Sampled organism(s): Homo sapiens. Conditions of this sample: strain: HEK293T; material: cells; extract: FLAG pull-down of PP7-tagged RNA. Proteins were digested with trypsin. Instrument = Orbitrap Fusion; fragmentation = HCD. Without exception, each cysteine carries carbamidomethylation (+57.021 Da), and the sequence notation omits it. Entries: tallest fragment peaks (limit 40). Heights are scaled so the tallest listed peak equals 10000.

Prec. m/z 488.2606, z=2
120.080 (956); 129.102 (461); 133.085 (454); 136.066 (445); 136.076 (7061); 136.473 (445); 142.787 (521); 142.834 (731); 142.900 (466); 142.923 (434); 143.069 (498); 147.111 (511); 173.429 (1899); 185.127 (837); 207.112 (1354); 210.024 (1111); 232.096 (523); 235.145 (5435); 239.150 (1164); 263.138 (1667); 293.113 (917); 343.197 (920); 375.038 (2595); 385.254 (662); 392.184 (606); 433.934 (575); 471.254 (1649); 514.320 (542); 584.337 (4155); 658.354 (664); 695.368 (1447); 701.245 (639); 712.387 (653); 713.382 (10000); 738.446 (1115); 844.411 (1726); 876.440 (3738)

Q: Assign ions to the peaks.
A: y6 713.382 | Y immonium 136.076 | a2 235.145 | y5 584.337 | y7 876.440 | b2 263.138 | y4 471.254 | y6-H2O 695.368 | y3 343.197 | int YE 293.113 | y1 185.127 | b3 392.184

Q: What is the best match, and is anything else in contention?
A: VYELQASR[Label:13C(6)15N(4)] (99%)

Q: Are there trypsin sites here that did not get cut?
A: It has none.

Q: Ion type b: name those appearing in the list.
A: b2 and b3.

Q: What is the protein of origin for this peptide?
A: Eukaryotic translation initiation factor 3 subunit L (EIF3L, Q9Y262), residues 71 to 78.